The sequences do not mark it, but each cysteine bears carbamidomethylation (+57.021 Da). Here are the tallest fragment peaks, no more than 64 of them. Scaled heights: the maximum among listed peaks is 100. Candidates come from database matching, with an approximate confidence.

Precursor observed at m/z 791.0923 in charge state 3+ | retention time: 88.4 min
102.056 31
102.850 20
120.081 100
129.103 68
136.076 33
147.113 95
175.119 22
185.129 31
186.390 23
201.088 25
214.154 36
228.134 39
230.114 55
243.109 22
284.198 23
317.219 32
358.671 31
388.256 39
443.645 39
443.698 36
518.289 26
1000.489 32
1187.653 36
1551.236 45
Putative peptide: TQTEINDVVIAEALNQMIAGIK
Probability: 90%
Molecular formula: C102H175N27O35S | Monoisotopic mass: 2370.2465 Da | Precursor error: +3.6 ppm | Matched intensity: 44% | Backbone bonds with an ion: 6 of 21 | Neutral mass: 2370.255 Da | Stretches of unproven order: T1-Q2, T3-V9, I10-A11, E12-I18, G20-I21
Marked peaks: 102.056 [imm E], 129.103 [y_1-18], 147.113 [y_1], 230.114 [b_2], 284.198 [internal VIA], 317.219 [y_3], 388.256 [y_4], 1000.489 [b_9], 1187.653 [y_11]

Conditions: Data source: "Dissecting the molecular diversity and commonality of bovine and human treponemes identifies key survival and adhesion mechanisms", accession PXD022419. Sample details: material: cell pellet. Protein digestion was performed with trypsin. Spectrometer: Q Exactive.